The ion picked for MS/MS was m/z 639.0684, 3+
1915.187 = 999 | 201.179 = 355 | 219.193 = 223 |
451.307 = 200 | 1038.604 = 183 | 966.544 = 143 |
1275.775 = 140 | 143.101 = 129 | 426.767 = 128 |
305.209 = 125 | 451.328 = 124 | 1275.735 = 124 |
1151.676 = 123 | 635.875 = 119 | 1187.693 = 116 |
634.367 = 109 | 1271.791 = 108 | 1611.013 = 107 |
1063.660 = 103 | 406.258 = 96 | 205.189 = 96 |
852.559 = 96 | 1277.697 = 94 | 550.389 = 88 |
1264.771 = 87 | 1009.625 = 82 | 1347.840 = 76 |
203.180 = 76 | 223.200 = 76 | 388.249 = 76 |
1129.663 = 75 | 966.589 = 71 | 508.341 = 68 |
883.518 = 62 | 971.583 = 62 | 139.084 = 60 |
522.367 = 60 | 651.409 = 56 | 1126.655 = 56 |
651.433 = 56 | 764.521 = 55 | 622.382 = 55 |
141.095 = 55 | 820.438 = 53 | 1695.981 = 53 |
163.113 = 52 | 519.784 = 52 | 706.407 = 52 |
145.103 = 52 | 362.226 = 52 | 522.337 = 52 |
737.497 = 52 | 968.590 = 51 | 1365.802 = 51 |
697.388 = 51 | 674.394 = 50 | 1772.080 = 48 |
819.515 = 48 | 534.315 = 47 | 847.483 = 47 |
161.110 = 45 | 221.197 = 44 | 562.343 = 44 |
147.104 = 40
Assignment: [+304.2054]-K[+304.2054]N[+0.9840]GEILTVK[+304.2054] (50%)
Measured neutral mass: 1914.183 Da
Peaks accounted for:
1915.187 = 999 [parent] | 201.179 = 355 [n/a] | 219.193 = 223 [n/a] |
451.307 = 200 [n/a] | 1038.604 = 183 [b4] | 966.544 = 143 [n/a] |
1275.775 = 140 [n/a] | 143.101 = 129 [n/a] | 426.767 = 128 [b2++] |
305.209 = 125 [n/a] | 451.328 = 124 [n/a] | 1275.735 = 124 [n/a] |
1151.676 = 123 [b5] | 635.875 = 119 [n/a] | 1187.693 = 116 [n/a] |
634.367 = 109 [n/a] | 1271.791 = 108 [n/a] | 1611.013 = 107 [n/a] |
1063.660 = 103 [y7] | 406.258 = 96 [n/a] | 205.189 = 96 [n/a] |
852.559 = 96 [n/a] | 1277.697 = 94 [n/a] | 550.389 = 88 [y2] |
1264.771 = 87 [b6] | 1009.625 = 82 [n/a] | 1347.840 = 76 [n/a] |
203.180 = 76 [n/a] | 223.200 = 76 [n/a] | 388.249 = 76 [n/a] |
1129.663 = 75 [n/a] | 966.589 = 71 [n/a] | 508.341 = 68 [n/a] |
883.518 = 62 [n/a] | 971.583 = 62 [n/a] | 139.084 = 60 [n/a] |
522.367 = 60 [n/a] | 651.409 = 56 [n/a] | 1126.655 = 56 [n/a] |
651.433 = 56 [y3] | 764.521 = 55 [y4] | 622.382 = 55 [n/a] |
141.095 = 55 [n/a] | 820.438 = 53 [n/a] | 1695.981 = 53 [n/a] |
163.113 = 52 [n/a] | 519.784 = 52 [n/a] | 706.407 = 52 [n/a] |
145.103 = 52 [n/a] | 362.226 = 52 [n/a] | 522.337 = 52 [n/a] |
737.497 = 52 [n/a] | 968.590 = 51 [n/a] | 1365.802 = 51 [b7] |
697.388 = 51 [n/a] | 674.394 = 50 [n/a] | 1772.080 = 48 [n/a] |
819.515 = 48 [n/a] | 534.315 = 47 [n/a] | 847.483 = 47 [n/a] |
161.110 = 45 [n/a] | 221.197 = 44 [n/a] | 562.343 = 44 [n/a] |
147.104 = 40 [n/a]

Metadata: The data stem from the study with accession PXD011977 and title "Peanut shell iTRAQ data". Source species: Arachis hypogaea. Proteolysis: trypsin. The mass spectrometer used for acquisition was TripleTOF 5600.